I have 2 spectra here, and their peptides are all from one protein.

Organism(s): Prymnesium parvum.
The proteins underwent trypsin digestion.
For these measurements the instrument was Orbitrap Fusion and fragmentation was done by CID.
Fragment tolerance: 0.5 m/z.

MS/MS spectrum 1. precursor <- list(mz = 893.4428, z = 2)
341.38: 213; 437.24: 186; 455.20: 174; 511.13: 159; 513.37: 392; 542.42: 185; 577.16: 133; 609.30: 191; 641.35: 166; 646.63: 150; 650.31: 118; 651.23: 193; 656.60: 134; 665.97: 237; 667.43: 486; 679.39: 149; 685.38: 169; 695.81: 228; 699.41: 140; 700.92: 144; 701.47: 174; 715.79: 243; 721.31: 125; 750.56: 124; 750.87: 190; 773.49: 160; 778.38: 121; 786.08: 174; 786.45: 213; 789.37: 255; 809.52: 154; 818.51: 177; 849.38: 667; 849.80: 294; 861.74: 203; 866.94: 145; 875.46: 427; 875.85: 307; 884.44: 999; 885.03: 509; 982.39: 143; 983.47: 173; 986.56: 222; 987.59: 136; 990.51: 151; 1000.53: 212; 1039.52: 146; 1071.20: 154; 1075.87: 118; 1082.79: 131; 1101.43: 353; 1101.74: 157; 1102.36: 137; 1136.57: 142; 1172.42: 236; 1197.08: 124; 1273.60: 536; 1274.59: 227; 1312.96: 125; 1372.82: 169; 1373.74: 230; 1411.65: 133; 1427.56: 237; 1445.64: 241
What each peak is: y3 at 341.38; y4-H2O at 437.24; y4 at 455.20; b5 at 513.37; y5 at 542.42; b7-H2O at 667.43; b7 at 685.38; y14++ at 750.87; y7 at 786.45; prec-H2O++ at 884.44; b10-H2O at 982.39; b10-NH3 at 983.47; y9 at 986.56; y9 M+1 at 987.59; b10 at 1000.53; y10 at 1101.43; y11 at 1172.42; y12 at 1273.60; y12 M+1 at 1274.59; y13 at 1372.82; b14-H2O at 1427.56; b14 at 1445.64
Proposed peptide: TIAQVTADSIDESNPPK (99%)

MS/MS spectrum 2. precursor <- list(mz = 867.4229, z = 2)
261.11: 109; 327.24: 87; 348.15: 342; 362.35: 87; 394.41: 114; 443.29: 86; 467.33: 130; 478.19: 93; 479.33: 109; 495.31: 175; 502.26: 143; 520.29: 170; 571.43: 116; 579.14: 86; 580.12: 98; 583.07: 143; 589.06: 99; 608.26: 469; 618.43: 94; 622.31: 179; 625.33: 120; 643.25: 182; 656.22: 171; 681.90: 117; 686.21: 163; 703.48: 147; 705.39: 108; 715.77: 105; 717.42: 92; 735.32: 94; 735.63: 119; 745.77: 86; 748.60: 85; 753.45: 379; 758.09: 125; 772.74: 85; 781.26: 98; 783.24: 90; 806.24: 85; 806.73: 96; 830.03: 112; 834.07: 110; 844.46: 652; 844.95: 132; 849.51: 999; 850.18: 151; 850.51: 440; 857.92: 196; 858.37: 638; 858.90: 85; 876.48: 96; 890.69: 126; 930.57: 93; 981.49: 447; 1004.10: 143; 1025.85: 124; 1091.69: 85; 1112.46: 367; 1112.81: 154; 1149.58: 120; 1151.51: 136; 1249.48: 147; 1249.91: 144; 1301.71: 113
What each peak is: b6-H2O at 467.33; b7 at 622.31; y6-H2O or y12++ at 625.33; y6 at 643.25; y13++ at 681.90; y14++ at 717.42; b8-H2O at 735.32; b8 at 753.45; y9 at 844.46; prec-H2O++ at 858.37; y10 at 981.49; b12 at 1091.69; y11 at 1112.46; y12 at 1249.48; b14 at 1301.71
Proposed peptide: ATAGALHMHGGSPIGNSR (99%)

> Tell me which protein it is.
Phosphofructokinase domain-containing protein (AB1Y20_004730, A0AB34IYD4).

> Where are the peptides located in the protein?
TIAQVTADSIDESNPPK (6-22), ATAGALHMHGGSPIGNSR (80-97).

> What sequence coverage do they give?
Coverage by residue: 35 of 426 (8%).